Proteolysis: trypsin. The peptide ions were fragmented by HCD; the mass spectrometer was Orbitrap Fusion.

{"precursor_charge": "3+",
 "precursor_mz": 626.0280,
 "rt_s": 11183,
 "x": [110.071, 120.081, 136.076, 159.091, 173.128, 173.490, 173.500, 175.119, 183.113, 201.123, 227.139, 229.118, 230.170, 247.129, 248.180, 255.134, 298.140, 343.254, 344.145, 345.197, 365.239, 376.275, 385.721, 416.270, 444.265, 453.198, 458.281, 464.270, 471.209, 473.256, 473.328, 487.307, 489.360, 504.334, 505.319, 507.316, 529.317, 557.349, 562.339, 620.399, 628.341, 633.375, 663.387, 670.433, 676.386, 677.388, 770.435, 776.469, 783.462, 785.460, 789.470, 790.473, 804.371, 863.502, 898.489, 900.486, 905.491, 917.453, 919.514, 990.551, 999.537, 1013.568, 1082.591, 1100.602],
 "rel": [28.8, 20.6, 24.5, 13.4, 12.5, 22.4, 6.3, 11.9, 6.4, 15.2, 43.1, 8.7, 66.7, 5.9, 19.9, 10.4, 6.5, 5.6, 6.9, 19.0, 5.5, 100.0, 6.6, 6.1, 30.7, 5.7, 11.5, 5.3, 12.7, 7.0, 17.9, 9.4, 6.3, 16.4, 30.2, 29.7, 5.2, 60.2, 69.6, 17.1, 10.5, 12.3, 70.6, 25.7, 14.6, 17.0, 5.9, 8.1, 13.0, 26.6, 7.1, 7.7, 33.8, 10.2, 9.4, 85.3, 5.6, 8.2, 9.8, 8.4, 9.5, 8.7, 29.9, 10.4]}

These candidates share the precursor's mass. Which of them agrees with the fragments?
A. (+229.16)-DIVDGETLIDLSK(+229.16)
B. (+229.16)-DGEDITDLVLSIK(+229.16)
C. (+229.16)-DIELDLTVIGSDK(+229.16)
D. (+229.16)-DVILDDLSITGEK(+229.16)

It is D, (+229.16)-DVILDDLSITGEK(+229.16). Matched b and y fragment ions: 4 for A, 3 for B, 3 for C and 14 for D.

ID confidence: near certain
Marked peaks: 173.13 internal LS-CO, 183.11 internal LS-H2O, 201.12 internal LS, 229.12 internal LD, 230.17 whole tag, 344.15 internal LDD, 345.20 b1, 376.28 y1, 416.27 a2, 444.27 b2, 487.31 y2-H2O, 505.32 y2, 557.35 b3, 562.34 y3, 663.39 y4, 670.43 b4, 776.47 y5, 785.46 b5, 863.50 y6, 900.49 b6, 1013.57 b7, 1082.59 b8-H2O, 1100.60 b8
Likely interfering peptide: (+229.16)-LDAFIEALHQEK(+229.16)/3 at m/z 624.69, with 458.28 b2, 529.32 b3, 633.38 y3, 676.39 b4, 770.44 y4, 789.47 b5